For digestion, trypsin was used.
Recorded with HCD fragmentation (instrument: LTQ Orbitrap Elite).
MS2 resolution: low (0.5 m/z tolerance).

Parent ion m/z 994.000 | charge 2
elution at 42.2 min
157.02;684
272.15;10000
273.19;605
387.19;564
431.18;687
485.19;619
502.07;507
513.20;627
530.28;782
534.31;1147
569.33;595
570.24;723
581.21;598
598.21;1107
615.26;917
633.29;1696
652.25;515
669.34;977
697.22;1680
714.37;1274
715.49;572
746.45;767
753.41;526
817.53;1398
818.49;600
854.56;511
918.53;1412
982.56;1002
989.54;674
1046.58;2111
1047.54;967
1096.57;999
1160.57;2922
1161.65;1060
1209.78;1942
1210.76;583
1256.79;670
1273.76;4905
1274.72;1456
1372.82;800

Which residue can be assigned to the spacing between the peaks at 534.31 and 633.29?
The spacing comes out at 98.98. That corresponds to valine (V), residue mass 99.07.

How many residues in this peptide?
The peptide has 19 residues.

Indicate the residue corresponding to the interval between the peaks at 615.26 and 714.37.
They sit 99.11 apart, and that matches valine (V) (residue mass 99.07).

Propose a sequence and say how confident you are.
1) AISDNNVLNGATAIVM(+15.99)DPR	very strong

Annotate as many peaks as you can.
272.15 = y2 or b3 | 534.31 = y4 | 581.21 = y11^2 | 598.21 = b6-NH3 | 615.26 = b6 | 633.29 = y5 | 697.22 = b7-NH3 | 714.37 = b7 | 715.49 = b7 isotope | 746.45 = y6 | 817.53 = y7 | 818.49 = y7 isotope | 918.53 = y8 | 989.54 = y9 | 1046.58 = y10 | 1047.54 = y10 isotope | 1160.57 = y11 | 1161.65 = y11 isotope | 1256.79 = y12-NH3 | 1273.76 = y12 | 1274.72 = y12 isotope | 1372.82 = y13

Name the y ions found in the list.
y4, y5, y6, y7, y8, y9, y10, y11, y12 and y13.